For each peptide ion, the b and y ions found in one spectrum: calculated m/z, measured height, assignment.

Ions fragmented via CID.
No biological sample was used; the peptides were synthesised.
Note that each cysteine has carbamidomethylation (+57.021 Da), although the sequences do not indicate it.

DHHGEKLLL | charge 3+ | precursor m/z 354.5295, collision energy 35
m_z = 132.10 rel_int = 35 id = y1+
m_z = 195.58 rel_int = 4 id = b3++
m_z = 224.09 rel_int = 2 id = b4++
m_z = 245.19 rel_int = 4 id = y2+
m_z = 253.09 rel_int = 2 id = b2+
m_z = 288.61 rel_int = 5 id = b5++
m_z = 308.21 rel_int = 3 id = y5++
m_z = 336.72 rel_int = 13 id = y6++
m_z = 358.27 rel_int = 1 id = y3+
m_z = 390.15 rel_int = 5 id = b3+
m_z = 405.25 rel_int = 11 id = y7++
m_z = 409.20 rel_int = 15 id = b7++
m_z = 447.17 rel_int = 1 id = b4+
m_z = 465.74 rel_int = 100 id = b8++
m_z = 473.78 rel_int = 27 id = y8++
m_z = 486.36 rel_int = 6 id = y4+
m_z = 576.22 rel_int = 3 id = b5+
m_z = 615.41 rel_int = 1 id = y5+
m_z = 672.43 rel_int = 3 id = y6+
m_z = 704.31 rel_int = 2 id = b6+
m_z = 809.49 rel_int = 1 id = y7+
m_z = 817.40 rel_int = 1 id = b7+

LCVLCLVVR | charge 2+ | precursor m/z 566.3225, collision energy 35
m_z = 175.12 rel_int = 3 id = y1+
m_z = 274.12 rel_int = 52 id = b2+
m_z = 274.19 rel_int = 52 id = y2+
m_z = 323.69 rel_int = 1 id = y5++
m_z = 373.19 rel_int = 43 id = b3+
m_z = 373.26 rel_int = 43 id = y3+
m_z = 380.23 rel_int = 2 id = y6++
m_z = 429.77 rel_int = 3 id = y7++
m_z = 486.27 rel_int = 25 id = b4+
m_z = 486.34 rel_int = 25 id = y4+
m_z = 509.78 rel_int = 18 id = y8++
m_z = 646.31 rel_int = 42 id = b5+
m_z = 646.37 rel_int = 42 id = y5+
m_z = 759.39 rel_int = 69 id = b6+
m_z = 759.45 rel_int = 69 id = y6+
m_z = 858.46 rel_int = 100 id = b7+
m_z = 858.52 rel_int = 100 id = y7+
m_z = 957.53 rel_int = 9 id = b8+
m_z = 1018.55 rel_int = 1 id = y8+

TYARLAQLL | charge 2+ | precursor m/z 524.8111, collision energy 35
m_z = 245.19 rel_int = 16 id = y2+
m_z = 265.12 rel_int = 6 id = b2+
m_z = 336.16 rel_int = 2 id = b3+
m_z = 338.69 rel_int = 1 id = b6++
m_z = 357.24 rel_int = 1 id = y6++
m_z = 373.24 rel_int = 9 id = y3+
m_z = 402.72 rel_int = 13 id = b7++
m_z = 444.28 rel_int = 7 id = y4+
m_z = 459.26 rel_int = 100 id = b8++
m_z = 492.26 rel_int = 5 id = b4+
m_z = 557.37 rel_int = 2 id = y5+
m_z = 605.34 rel_int = 5 id = b5+
m_z = 676.38 rel_int = 21 id = b6+
m_z = 713.47 rel_int = 3 id = y6+
m_z = 784.50 rel_int = 18 id = y7+
m_z = 804.44 rel_int = 34 id = b7+
m_z = 917.52 rel_int = 12 id = b8+
m_z = 947.57 rel_int = 1 id = y8+

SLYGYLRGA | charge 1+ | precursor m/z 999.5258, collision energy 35
m_z = 303.18 rel_int = 3 id = y3+
m_z = 364.19 rel_int = 1 id = b3+
m_z = 416.26 rel_int = 13 id = y4+
m_z = 421.21 rel_int = 5 id = b4+
m_z = 579.32 rel_int = 4 id = y5+
m_z = 584.27 rel_int = 16 id = b5+
m_z = 636.35 rel_int = 27 id = y6+
m_z = 697.36 rel_int = 8 id = b6+
m_z = 799.41 rel_int = 8 id = y7+
m_z = 853.46 rel_int = 100 id = b7+
m_z = 910.48 rel_int = 23 id = b8+
m_z = 912.49 rel_int = 2 id = y8+

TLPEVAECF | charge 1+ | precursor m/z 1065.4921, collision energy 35
m_z = 312.19 rel_int = 1 id = b3+
m_z = 326.12 rel_int = 5 id = y2+
m_z = 441.23 rel_int = 1 id = b4+
m_z = 455.16 rel_int = 1 id = y3+
m_z = 526.20 rel_int = 11 id = y4+
m_z = 540.30 rel_int = 4 id = b5+
m_z = 611.34 rel_int = 6 id = b6+
m_z = 625.27 rel_int = 6 id = y5+
m_z = 740.38 rel_int = 12 id = b7+
m_z = 754.31 rel_int = 1 id = y6+
m_z = 851.36 rel_int = 100 id = y7+
m_z = 900.41 rel_int = 15 id = b8+
m_z = 964.44 rel_int = 1 id = y8+

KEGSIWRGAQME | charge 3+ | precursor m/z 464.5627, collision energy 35
m_z = 148.06 rel_int = 8 id = y1+
m_z = 158.09 rel_int = 1 id = b3++
m_z = 258.14 rel_int = 1 id = b2+
m_z = 279.10 rel_int = 9 id = y2+
m_z = 315.17 rel_int = 1 id = b3+
m_z = 346.16 rel_int = 1 id = y6++
m_z = 351.18 rel_int = 1 id = b6++
m_z = 407.16 rel_int = 2 id = y3+
m_z = 429.24 rel_int = 7 id = b7++
m_z = 439.20 rel_int = 1 id = y7++
m_z = 457.75 rel_int = 1 id = b8++
m_z = 478.20 rel_int = 1 id = y4+
m_z = 493.26 rel_int = 7 id = b9++
m_z = 515.28 rel_int = 1 id = b5+
m_z = 535.22 rel_int = 2 id = y5+
m_z = 539.26 rel_int = 1 id = y9++
m_z = 557.29 rel_int = 56 id = b10++
m_z = 622.81 rel_int = 100 id = b11++
m_z = 632.29 rel_int = 13 id = y11++
m_z = 691.32 rel_int = 1 id = y6+
m_z = 701.36 rel_int = 1 id = b6+
m_z = 857.46 rel_int = 1 id = b7+
m_z = 877.40 rel_int = 1 id = y7+
m_z = 985.52 rel_int = 1 id = b9+

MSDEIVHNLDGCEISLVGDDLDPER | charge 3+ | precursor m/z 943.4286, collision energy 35
m_z = 304.16 rel_int = 1 id = y2+
m_z = 315.17 rel_int = 1 id = y5++
m_z = 334.11 rel_int = 1 id = b3+
m_z = 372.68 rel_int = 1 id = y6++
m_z = 401.21 rel_int = 27 id = y3+
m_z = 430.19 rel_int = 1 id = y7++
m_z = 463.15 rel_int = 1 id = b4+
m_z = 508.24 rel_int = 1 id = y9++
m_z = 516.24 rel_int = 14 id = y4+
m_z = 520.25 rel_int = 1 id = b9++
m_z = 576.23 rel_int = 1 id = b5+
m_z = 606.27 rel_int = 3 id = b11++
m_z = 608.30 rel_int = 4 id = y11++
m_z = 629.33 rel_int = 5 id = y5+
m_z = 664.84 rel_int = 4 id = y12++
m_z = 675.30 rel_int = 2 id = b6+
m_z = 686.29 rel_int = 3 id = b12++
m_z = 729.36 rel_int = 2 id = y13++
m_z = 744.35 rel_int = 7 id = y6+
m_z = 750.81 rel_int = 10 id = b13++
m_z = 807.35 rel_int = 16 id = b14++
m_z = 809.37 rel_int = 2 id = y14++
m_z = 812.36 rel_int = 6 id = b7+
m_z = 850.87 rel_int = 19 id = b15++
m_z = 859.38 rel_int = 18 id = y7+
m_z = 895.40 rel_int = 3 id = y16++
m_z = 907.41 rel_int = 30 id = b16++
m_z = 916.40 rel_int = 100 id = y8+
m_z = 926.40 rel_int = 11 id = b8+
m_z = 956.94 rel_int = 17 id = b17++
m_z = 985.45 rel_int = 13 id = b18++
m_z = 1008.96 rel_int = 2 id = y18++
m_z = 1015.47 rel_int = 37 id = y9+
m_z = 1039.49 rel_int = 6 id = b9+
m_z = 1042.97 rel_int = 5 id = b19++
m_z = 1077.49 rel_int = 3 id = y19++
m_z = 1100.48 rel_int = 13 id = b20++
m_z = 1128.55 rel_int = 9 id = y10+
m_z = 1154.51 rel_int = 8 id = b10+
m_z = 1157.02 rel_int = 35 id = b21++
m_z = 1183.57 rel_int = 1 id = y21++
m_z = 1211.54 rel_int = 2 id = b11+
m_z = 1214.54 rel_int = 77 id = b22++
m_z = 1215.59 rel_int = 23 id = y11+
m_z = 1248.09 rel_int = 1 id = y22++
m_z = 1305.60 rel_int = 1 id = y23++
m_z = 1327.58 rel_int = 5 id = b24++
m_z = 1328.67 rel_int = 4 id = y12+
m_z = 1349.12 rel_int = 2 id = y24++
m_z = 1371.57 rel_int = 2 id = b12+
m_z = 1457.71 rel_int = 2 id = y13+
m_z = 1500.61 rel_int = 3 id = b13+
m_z = 1613.69 rel_int = 7 id = b14+
m_z = 1617.74 rel_int = 1 id = y14+
m_z = 1700.73 rel_int = 1 id = b15+
m_z = 1813.81 rel_int = 1 id = b16+
m_z = 1912.88 rel_int = 1 id = b17+

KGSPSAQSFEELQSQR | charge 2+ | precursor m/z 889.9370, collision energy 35
m_z = 273.16 rel_int = 3 id = b3+
m_z = 303.18 rel_int = 4 id = y2+
m_z = 370.21 rel_int = 3 id = b4+
m_z = 372.19 rel_int = 1 id = b8++
m_z = 390.21 rel_int = 17 id = y3+
m_z = 457.24 rel_int = 3 id = b5+
m_z = 510.24 rel_int = 8 id = b10++
m_z = 518.27 rel_int = 21 id = y4+
m_z = 528.28 rel_int = 8 id = b6+
m_z = 562.27 rel_int = 1 id = y9++
m_z = 574.76 rel_int = 1 id = b11++
m_z = 626.30 rel_int = 1 id = y10++
m_z = 631.31 rel_int = 50 id = b12++
m_z = 631.35 rel_int = 50 id = y5+
m_z = 656.34 rel_int = 12 id = b7+
m_z = 695.34 rel_int = 4 id = b13++
m_z = 705.34 rel_int = 1 id = y12++
m_z = 743.37 rel_int = 14 id = b8+
m_z = 753.86 rel_int = 54 id = y13++
m_z = 760.39 rel_int = 49 id = y6+
m_z = 797.38 rel_int = 14 id = y14++
m_z = 825.89 rel_int = 15 id = y15++
m_z = 1019.48 rel_int = 20 id = b10+
m_z = 1036.51 rel_int = 39 id = y8+
m_z = 1123.54 rel_int = 100 id = y9+
m_z = 1148.52 rel_int = 19 id = b11+
m_z = 1251.60 rel_int = 41 id = y10+
m_z = 1261.61 rel_int = 17 id = b12+
m_z = 1322.63 rel_int = 22 id = y11+
m_z = 1389.66 rel_int = 12 id = b13+
m_z = 1409.67 rel_int = 14 id = y12+
m_z = 1476.70 rel_int = 4 id = b14+
m_z = 1506.72 rel_int = 44 id = y13+
m_z = 1593.75 rel_int = 5 id = y14+
m_z = 1604.76 rel_int = 7 id = b15+
m_z = 1650.77 rel_int = 14 id = y15+

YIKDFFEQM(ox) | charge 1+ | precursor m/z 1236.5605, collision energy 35
m_z = 405.25 rel_int = 5 id = b3+
m_z = 423.15 rel_int = 1 id = y3+
m_z = 520.28 rel_int = 11 id = b4+
m_z = 570.22 rel_int = 7 id = y4+
m_z = 667.34 rel_int = 50 id = b5+
m_z = 717.29 rel_int = 9 id = y5+
m_z = 814.41 rel_int = 45 id = b6+
m_z = 832.32 rel_int = 6 id = y6+
m_z = 943.46 rel_int = 77 id = b7+
m_z = 960.41 rel_int = 43 id = y7+
m_z = 1071.51 rel_int = 100 id = b8+
m_z = 1073.50 rel_int = 3 id = y8+

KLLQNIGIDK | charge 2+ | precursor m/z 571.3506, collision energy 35
m_z = 242.19 rel_int = 8 id = b2+
m_z = 262.14 rel_int = 22 id = y2+
m_z = 330.19 rel_int = 1 id = y6++
m_z = 355.27 rel_int = 7 id = b3+
m_z = 375.22 rel_int = 5 id = y3+
m_z = 384.24 rel_int = 1 id = b7++
m_z = 394.22 rel_int = 1 id = y7++
m_z = 432.25 rel_int = 27 id = y4+
m_z = 440.78 rel_int = 1 id = b8++
m_z = 450.76 rel_int = 2 id = y8++
m_z = 483.33 rel_int = 2 id = b4+
m_z = 498.30 rel_int = 1 id = b9++
m_z = 507.30 rel_int = 2 id = y9++
m_z = 545.33 rel_int = 12 id = y5+
m_z = 597.37 rel_int = 3 id = b5+
m_z = 659.37 rel_int = 27 id = y6+
m_z = 710.46 rel_int = 12 id = b6+
m_z = 767.48 rel_int = 8 id = b7+
m_z = 787.43 rel_int = 28 id = y7+
m_z = 880.56 rel_int = 30 id = b8+
m_z = 900.51 rel_int = 100 id = y8+
m_z = 995.59 rel_int = 42 id = b9+
m_z = 1013.60 rel_int = 77 id = y9+

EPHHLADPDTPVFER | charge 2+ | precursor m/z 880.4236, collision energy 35
m_z = 304.16 rel_int = 1 id = y2+
m_z = 364.16 rel_int = 3 id = b3+
m_z = 400.69 rel_int = 1 id = b7++
m_z = 432.22 rel_int = 1 id = y7++
m_z = 449.21 rel_int = 1 id = b8++
m_z = 451.23 rel_int = 1 id = y3+
m_z = 501.22 rel_int = 1 id = b4+
m_z = 538.26 rel_int = 1 id = y9++
m_z = 550.30 rel_int = 1 id = y4+
m_z = 557.25 rel_int = 2 id = b10++
m_z = 614.30 rel_int = 3 id = b5+
m_z = 630.32 rel_int = 1 id = y11++
m_z = 647.35 rel_int = 7 id = y5+
m_z = 655.31 rel_int = 1 id = b12++
m_z = 685.34 rel_int = 6 id = b6+
m_z = 698.85 rel_int = 5 id = y12++
m_z = 748.40 rel_int = 24 id = y6+
m_z = 767.38 rel_int = 100 id = y13++
m_z = 793.37 rel_int = 2 id = b14++
m_z = 800.37 rel_int = 15 id = b7+
m_z = 815.90 rel_int = 48 id = y14++
m_z = 863.43 rel_int = 18 id = y7+
m_z = 960.48 rel_int = 63 id = y8+
m_z = 1012.45 rel_int = 12 id = b9+
m_z = 1075.51 rel_int = 7 id = y9+
m_z = 1113.50 rel_int = 1 id = b10+
m_z = 1146.54 rel_int = 10 id = y10+
m_z = 1210.55 rel_int = 1 id = b11+
m_z = 1259.63 rel_int = 8 id = y11+
m_z = 1309.62 rel_int = 1 id = b12+
m_z = 1396.69 rel_int = 7 id = y12+
m_z = 1533.74 rel_int = 1 id = y13+
m_z = 1585.73 rel_int = 2 id = b14+